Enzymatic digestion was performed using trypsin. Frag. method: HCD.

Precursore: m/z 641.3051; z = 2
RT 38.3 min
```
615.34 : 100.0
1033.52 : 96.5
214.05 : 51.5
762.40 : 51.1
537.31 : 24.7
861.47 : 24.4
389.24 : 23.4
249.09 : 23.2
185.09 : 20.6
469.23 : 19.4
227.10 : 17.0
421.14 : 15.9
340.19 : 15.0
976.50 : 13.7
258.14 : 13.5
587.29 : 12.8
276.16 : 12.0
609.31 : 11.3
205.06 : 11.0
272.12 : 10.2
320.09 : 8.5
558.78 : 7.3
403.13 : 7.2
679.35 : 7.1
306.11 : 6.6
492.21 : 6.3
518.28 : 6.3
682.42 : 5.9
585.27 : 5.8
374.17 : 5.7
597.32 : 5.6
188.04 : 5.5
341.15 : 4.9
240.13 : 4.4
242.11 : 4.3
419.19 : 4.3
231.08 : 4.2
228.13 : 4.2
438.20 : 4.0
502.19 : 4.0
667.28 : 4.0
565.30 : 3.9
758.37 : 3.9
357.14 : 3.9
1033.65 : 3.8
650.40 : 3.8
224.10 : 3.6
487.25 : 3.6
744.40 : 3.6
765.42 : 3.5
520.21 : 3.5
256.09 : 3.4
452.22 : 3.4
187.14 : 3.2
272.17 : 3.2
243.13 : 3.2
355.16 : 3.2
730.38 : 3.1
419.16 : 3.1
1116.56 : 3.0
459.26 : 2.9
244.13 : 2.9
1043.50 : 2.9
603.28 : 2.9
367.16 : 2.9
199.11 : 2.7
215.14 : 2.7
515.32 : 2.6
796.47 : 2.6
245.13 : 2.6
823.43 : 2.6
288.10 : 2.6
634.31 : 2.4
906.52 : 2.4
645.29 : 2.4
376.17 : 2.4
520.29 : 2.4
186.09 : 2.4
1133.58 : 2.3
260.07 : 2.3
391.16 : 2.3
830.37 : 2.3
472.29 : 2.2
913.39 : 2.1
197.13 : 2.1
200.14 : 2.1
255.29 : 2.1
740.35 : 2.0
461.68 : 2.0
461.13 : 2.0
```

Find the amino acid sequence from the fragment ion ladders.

Converting the precursor at m/z 641.3051 (2+) to neutral mass gives 1280.596 Da.

Series: y; read from: C-terminus; start: water plus a proton (19.018):
y2 276.16: +257.14 = a gap, perhaps E + K, or R + T
y3 389.24: +113.08 = L/I
y4 518.28: +129.04 = E
y5 615.34: +97.06 = P
y6 762.40: +147.06 = F
y7 861.47: +99.07 = V
y8 976.50: +115.03 = D
y9 1033.52: +57.02 = G
Delta (MH+ - last y): 248.08 = a gap, perhaps M(+15.99) + T

b ions: N-terminus first, starting mass one proton (1.007):
b2 249.09: +248.08 = a gap, perhaps M(+15.99) + T
b3 306.11: +57.02 = G
b4 421.14: +115.03 = D
b5 520.21: +99.07 = V
b6 667.28: +147.07 = F

From these steps alone: [248.08]GDVFPEL[257.14]. Read L as L or I.

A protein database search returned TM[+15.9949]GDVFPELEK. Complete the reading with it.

TM[+15.9949] accounts for the 248.08 gap (calc. 248.083).
EK accounts for the 257.14 gap (calc. 257.138).
The peptide's calculated mass is 1280.596 Da.

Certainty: almost certain
Interpreted peaks: 615.34 = y5, 1033.52 = y9, 762.40 = y6, 861.47 = y7, 389.24 = y3, 249.09 = b2, 185.09 = b2-64, 469.23 = internal-PELE, 227.10 = internal-PE, 421.14 = b4, 340.19 = internal-PEL, 976.50 = y8, 258.14 = y2-18, 276.16 = y2, 609.31 = p-64(2+), 205.06 = internal-M[+15.9949]G, 272.12 = internal-GDV, 320.09 = internal-M[+15.9949]GD, 403.13 = b4-18, 306.11 = b3, 492.21 = a5, 518.28 = y4, 374.17 = internal-FPE, 597.32 = y5-18, 242.11 = b3-64, 419.19 = internal-GDVF, 231.08 = b2-18, 502.19 = b5-18, 667.28 = b6, 357.14 = b4-64, 487.25 = internal-FPEL, 744.40 = y6-18, 520.21 = b5, 243.13 = internal-EL, 419.16 = internal-M[+15.9949]GDV, 1116.56 = y10-64, 603.28 = b6-64, 199.11 = internal-PE-28, 215.14 = internal-EL-28, 245.13 = internal-FP, 288.10 = b3-18